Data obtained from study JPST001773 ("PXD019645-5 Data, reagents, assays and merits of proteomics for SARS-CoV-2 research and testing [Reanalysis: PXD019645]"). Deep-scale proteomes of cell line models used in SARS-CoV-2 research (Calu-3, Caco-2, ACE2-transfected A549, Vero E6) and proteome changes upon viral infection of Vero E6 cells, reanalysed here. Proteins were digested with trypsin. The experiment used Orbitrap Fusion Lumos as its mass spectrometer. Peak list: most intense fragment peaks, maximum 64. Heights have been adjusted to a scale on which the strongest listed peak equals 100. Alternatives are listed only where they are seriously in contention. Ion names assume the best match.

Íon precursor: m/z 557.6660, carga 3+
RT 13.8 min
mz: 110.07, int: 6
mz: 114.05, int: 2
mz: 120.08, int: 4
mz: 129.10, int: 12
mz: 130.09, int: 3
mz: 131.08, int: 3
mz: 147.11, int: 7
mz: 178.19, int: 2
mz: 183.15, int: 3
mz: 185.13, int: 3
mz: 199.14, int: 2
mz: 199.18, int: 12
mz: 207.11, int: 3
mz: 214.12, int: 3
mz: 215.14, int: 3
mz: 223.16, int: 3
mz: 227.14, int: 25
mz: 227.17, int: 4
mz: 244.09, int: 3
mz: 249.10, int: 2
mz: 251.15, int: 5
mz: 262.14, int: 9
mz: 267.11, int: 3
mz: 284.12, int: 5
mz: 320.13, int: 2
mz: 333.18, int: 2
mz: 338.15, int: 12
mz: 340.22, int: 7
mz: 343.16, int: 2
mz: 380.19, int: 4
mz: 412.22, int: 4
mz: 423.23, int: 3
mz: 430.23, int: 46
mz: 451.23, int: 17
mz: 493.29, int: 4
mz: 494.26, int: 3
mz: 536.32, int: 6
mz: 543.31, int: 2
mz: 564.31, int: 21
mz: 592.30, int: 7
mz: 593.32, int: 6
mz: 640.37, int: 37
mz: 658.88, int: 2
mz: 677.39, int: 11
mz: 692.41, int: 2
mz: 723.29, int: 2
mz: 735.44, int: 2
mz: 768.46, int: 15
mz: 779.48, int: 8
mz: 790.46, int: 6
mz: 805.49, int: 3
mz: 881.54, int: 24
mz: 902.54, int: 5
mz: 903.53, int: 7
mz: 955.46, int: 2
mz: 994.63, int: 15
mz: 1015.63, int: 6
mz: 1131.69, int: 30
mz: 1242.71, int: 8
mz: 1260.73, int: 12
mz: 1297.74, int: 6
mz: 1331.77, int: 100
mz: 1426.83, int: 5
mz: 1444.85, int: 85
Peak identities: 110.07 H immonium, 114.05 b1+, 129.10 y1-H2O+, 130.09 y1-NH3+, 147.11 y1+, 185.13 internal LA, 199.14 a2+, 199.18 internal LL-CO, 223.16 internal HL-CO, 227.14 b2+, 227.17 internal LL, 249.10 internal EH-H2O, 251.15 internal HL, 262.14 y2+, 267.11 internal EH, 284.12 internal PAD, 320.13 internal AEH-H2O, 333.18 y3+, 338.15 internal AEH, 340.22 b3+, 380.19 internal EHL, 412.22 y4-H2O+, 430.23 y4+, 451.23 internal LAEH, 543.31 y5+, 640.37 y6+, 768.46 y7+, 779.48 y14++, 881.54 y8+, 903.53 b8+, 994.63 y9+, 1131.69 y10+, 1242.71 y11-H2O+, 1260.73 y11+, 1331.77 y12+, 1426.83 y13-H2O+, 1444.85 y13+
Putative peptide: [Acetyl]-ALLAEHLLKPLPADK
Certainty: 0.99
Other possibilities: none
Mods: acetylation on the N-terminus
Calculated mass: 1669.9767 Da
Precursor mass error: -0.3 ppm
Explained intensity: 82%
Cleavages seen: 14 of 14
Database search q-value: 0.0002
Observed mass: 1669.976 Da